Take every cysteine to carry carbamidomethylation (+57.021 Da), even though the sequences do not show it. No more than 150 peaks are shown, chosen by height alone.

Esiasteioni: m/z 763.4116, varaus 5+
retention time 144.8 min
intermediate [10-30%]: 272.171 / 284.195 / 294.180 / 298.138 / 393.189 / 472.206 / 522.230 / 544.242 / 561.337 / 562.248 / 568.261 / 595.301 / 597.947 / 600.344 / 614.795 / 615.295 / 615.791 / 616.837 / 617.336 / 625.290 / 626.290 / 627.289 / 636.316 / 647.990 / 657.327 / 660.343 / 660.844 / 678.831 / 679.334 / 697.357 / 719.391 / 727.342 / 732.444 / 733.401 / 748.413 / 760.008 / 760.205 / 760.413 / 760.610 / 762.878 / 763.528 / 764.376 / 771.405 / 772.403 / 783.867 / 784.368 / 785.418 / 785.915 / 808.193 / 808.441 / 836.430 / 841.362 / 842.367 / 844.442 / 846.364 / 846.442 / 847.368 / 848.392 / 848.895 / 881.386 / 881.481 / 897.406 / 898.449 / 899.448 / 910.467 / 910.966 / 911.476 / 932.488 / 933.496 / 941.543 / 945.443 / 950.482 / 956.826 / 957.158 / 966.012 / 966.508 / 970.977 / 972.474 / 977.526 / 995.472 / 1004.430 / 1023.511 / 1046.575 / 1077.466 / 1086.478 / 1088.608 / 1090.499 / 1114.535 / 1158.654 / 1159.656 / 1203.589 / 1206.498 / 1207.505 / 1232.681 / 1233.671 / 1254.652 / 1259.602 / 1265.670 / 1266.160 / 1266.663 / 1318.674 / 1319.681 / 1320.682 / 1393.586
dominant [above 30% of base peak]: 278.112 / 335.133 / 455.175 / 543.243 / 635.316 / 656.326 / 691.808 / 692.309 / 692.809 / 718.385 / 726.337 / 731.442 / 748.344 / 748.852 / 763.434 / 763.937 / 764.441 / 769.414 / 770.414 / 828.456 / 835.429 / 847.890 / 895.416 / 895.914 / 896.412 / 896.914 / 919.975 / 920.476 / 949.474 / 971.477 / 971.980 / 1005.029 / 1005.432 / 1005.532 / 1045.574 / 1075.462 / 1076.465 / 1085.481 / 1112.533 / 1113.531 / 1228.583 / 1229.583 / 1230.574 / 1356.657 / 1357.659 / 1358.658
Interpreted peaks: [(455.175, "b4-17"), (472.206, "b4"), (543.243, "y4"), (544.242, "y4 13C"), (568.261, "b5-17"), (656.326, "y5"), (657.327, "y5 13C"), (760.008, "parent-17^5+"), (760.205, "parent-17^5+ 13C"), (760.413, "parent-17^5+ 13C2"), (760.610, "parent-17^5+ 13C3"), (769.414, "y6"), (770.414, "y6 13C"), (785.418, "b7"), (898.449, "y7"), (899.448, "y7 13C"), (1045.574, "b20-17^2+"), (1265.670, "y22^2+")]
Proposed peptide: QIDDILSVASIKPTVLQVEGHPYLAQVELLAHCR (60%)

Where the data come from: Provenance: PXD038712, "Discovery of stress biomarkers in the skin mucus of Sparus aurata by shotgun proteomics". Sample species: Sparus aurata. Recorded for this sample: material: skin mucus; treatment: hypoxia. Protease used: trypsin. The spectra were recorded on Q Exactive.